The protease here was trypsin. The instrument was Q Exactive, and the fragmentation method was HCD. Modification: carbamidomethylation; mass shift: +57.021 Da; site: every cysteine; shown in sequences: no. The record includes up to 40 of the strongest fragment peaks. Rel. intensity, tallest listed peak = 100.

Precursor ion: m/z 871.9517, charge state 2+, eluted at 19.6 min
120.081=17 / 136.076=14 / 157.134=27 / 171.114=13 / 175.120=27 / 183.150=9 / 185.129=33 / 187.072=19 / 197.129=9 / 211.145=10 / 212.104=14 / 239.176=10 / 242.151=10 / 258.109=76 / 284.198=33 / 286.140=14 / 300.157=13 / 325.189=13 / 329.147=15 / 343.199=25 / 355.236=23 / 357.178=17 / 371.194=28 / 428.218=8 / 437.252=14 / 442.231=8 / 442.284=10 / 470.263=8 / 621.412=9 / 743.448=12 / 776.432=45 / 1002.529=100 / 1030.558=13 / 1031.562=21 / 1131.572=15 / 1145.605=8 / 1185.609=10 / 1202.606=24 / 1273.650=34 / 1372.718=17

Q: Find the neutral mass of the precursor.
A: Evaluating 2 × (m/z − 1.00728) gives 1741.889 Da.

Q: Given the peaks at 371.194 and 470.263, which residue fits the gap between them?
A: Observed 99.069, residue mass 99.068, matched to valine (V).

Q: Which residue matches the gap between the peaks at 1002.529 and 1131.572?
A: The residue mass of glutamate (E) is 129.043, which matches the gap of 129.043.

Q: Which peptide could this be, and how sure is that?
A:
1) ADAIVAAEPEPLEYVR, probability 99%

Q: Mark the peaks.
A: 175.120 = y1, 437.252 = y3, 776.432 = y6, 1002.529 = y8, 1131.572 = y9, 1202.606 = y10, 1273.650 = y11, 1372.718 = y12, 187.072 = b2, 258.109 = b3, 371.194 = b4, 470.263 = b5, 343.199 = a4, 157.134 = int AI-28, 171.114 = int VA, 183.150 = int PL-28, 185.129 = int AI, 211.145 = int PL, 242.151 = int VAA, 284.198 = int AIV, 300.157 = int DAI, 355.236 = int AIVA, 136.076 = imm(Y)

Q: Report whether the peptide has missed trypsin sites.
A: Zero missed sites.

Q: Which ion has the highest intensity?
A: The signal at m/z 1002.529 corresponds to y8, namely the last 8 residues (PEPLEYVR), charge 1+.

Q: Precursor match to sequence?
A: Computed m/z 871.9516, giving +0.1 ppm error.

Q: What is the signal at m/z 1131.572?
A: The ion y9 gives the peak at m/z 1131.572; it corresponds to the last 9 residues (EPEPLEYVR), charge 1+.